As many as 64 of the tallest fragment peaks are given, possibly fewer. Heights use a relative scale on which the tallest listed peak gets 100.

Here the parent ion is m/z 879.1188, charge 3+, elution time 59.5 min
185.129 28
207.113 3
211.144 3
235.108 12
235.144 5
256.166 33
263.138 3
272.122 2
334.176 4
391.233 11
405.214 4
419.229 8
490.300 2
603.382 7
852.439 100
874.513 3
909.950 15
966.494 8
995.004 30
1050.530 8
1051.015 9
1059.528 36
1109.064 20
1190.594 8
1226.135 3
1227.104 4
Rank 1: AIAYVEGLDPAAFAGAEDRDITLTR [high, 90%]
Formula: C116H183N31O39
Calculated monoisotopic mass: 2634.3289 Da
Mass error: +2.1 ppm
From protein: DUF1993 domain-containing protein (CCNA_03769, A0A0H3CD32)
Organism: Caulobacter vibrioides
Observed mass: 2634.335 Da
Residues the ladder does not order: A1-I2, P10-D18, R19-D20, T22-R25
Peak assignments:
* 852.439 = y16(2+)
* 1059.528 = y20(2+)
* 256.166 = b3
* 995.004 = y19(2+)
* 185.129 = b2
* 1109.064 = y21(2+)
* 909.950 = y17(2+)
* 235.108 = int(AY)
* 391.233 = a4
* 1051.015 = y20-17(2+)
* 1050.530 = y20-18(2+)
* 419.229 = b4
* 1190.594 = y22(2+)
* 966.494 = y18(2+)
* 603.382 = y5
* 235.144 = int(YV-28)
* 334.176 = int(AYV)
* 207.113 = int(AY-28)
* 874.513 = y7
* 263.138 = int(YV)
* 490.300 = y4

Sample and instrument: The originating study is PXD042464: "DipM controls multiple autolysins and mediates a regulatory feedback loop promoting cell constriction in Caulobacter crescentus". The sample originates from Caulobacter vibrioides. The study maps protein interaction partners of the cell-division regulator DipM and its autolysin targets in Caulobacter crescentus by crosslinking co-immunoprecipitation and mass spectrometry. These runs belong to the SdpA-FLAG bait experiment, in which the FLAG-tagged lytic transglycosylase SdpA is compared with an untagged SdpA control strain. Experimental condition: strain: NA1000 derivative; material: cells; extract: anti-FLAG co-immunoprecipitation after formaldehyde crosslinking. Digestion of the proteins employed trypsin. Spectra were recorded on Q Exactive Plus using HCD fragmentation.